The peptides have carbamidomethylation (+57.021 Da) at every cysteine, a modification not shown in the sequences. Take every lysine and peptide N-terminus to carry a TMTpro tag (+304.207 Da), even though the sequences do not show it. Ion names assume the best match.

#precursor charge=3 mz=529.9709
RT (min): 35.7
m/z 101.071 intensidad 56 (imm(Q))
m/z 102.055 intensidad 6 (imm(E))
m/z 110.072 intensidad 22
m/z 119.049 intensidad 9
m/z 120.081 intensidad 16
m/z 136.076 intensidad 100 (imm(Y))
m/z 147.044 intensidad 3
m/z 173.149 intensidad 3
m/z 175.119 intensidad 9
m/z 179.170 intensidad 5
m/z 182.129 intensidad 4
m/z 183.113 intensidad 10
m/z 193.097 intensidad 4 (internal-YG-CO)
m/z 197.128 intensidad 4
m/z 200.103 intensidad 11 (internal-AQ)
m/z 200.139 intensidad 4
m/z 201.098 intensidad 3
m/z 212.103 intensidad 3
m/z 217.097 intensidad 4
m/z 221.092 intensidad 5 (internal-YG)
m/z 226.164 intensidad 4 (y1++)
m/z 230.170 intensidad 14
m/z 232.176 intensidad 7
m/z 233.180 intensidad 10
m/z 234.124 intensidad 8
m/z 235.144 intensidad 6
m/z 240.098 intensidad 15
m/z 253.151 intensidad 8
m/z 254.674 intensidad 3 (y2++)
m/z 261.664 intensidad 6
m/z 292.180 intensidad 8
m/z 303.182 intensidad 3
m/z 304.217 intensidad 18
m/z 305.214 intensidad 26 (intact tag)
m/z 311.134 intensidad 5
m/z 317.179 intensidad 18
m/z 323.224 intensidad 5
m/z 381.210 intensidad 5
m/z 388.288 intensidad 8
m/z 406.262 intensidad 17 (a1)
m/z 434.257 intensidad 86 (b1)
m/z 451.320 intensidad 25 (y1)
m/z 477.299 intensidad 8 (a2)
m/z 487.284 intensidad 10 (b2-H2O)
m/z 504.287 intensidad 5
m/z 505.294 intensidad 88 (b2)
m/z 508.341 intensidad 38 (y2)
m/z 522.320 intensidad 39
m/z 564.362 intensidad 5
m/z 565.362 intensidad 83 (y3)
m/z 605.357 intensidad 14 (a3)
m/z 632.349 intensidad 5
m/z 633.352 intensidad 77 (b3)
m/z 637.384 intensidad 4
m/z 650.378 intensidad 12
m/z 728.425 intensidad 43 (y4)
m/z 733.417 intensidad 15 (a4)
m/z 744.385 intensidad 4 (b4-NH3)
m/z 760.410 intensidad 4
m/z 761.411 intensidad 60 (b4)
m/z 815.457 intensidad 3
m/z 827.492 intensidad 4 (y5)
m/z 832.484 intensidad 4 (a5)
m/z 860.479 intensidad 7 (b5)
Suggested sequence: EAQQVYGGK - 0.99
Mods: only the fixed ones | Elemental formula: C58[13C]14H116N14[15N]4O21 | Calculated monoisotopic mass: 1586.8914 Da | Mass error: -0.3 ppm | Share of listed intensity explained: 71% | Bonds covered: 8 of 8 | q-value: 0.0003 | Protein: Prostaglandin E synthase 2 (PTGES2, Q9H7Z7) | Position in protein: 217-225 | Taxon: Homo sapiens | Measured neutral mass: 1586.891 Da | Order not shown by the fragments: none

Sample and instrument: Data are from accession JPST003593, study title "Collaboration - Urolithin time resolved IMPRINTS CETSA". Organism: Homo sapiens. Sample details: strain: HEK293; material: cells; fraction: 8. Cleavage enzyme: trypsin. Precursors were fragmented using HCD; instrument: Q Exactive.